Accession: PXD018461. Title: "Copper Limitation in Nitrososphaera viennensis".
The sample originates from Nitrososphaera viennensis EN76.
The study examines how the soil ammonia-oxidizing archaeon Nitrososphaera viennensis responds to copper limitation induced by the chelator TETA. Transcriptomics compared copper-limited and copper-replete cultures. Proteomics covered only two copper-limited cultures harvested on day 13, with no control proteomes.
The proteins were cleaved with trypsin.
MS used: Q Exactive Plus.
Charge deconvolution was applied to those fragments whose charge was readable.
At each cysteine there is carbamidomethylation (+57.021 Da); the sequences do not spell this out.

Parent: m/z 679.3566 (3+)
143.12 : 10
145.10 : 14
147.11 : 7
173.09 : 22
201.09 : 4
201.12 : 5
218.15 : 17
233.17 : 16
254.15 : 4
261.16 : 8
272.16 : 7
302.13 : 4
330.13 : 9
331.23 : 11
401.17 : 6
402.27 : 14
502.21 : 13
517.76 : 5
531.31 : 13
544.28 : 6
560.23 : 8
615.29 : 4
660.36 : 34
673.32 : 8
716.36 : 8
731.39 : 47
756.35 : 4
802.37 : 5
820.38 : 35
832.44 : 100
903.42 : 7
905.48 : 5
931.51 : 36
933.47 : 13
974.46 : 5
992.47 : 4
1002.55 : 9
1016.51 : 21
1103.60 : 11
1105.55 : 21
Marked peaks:
y1 +K 147.11
y2 +A 218.15
y3 +I 331.23
y4 +A 402.27
y5 +E 531.31
y6 +E 660.36
y7 +A 731.39
y8 +T 832.44
y9 +V 931.51
y10 +A 1002.55
y11 +T 1103.60
b2 +LF 261.16
b8 820.38
b9 +I 933.47
b10 2+ +T 517.76
b11 +A 1105.55
y2-NH3 201.12
b5-NH3 544.28
b8-H2O 802.37
b10-H2O 1016.51
a2 233.17
a9 905.48
internal-TA-CO 145.10
internal-TA 173.09
internal-AE 201.09
internal-GIT-H2O 254.15
internal-GIT 272.16
internal-TAE 302.13
internal-AEE 330.13
internal-AEEA 401.17
Candidate: LFKDGDSGITAVTAEEAIAK
Conf.: very high
Theoretical neutral mass: 2035.0474 Da | Precursor mass error: +0.3 ppm | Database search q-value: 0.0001 | Source protein: glycine--tRNA ligase (glyS, A0A060HNI3) | Residues whose order the peaks leave open: L1-F2, K3-G8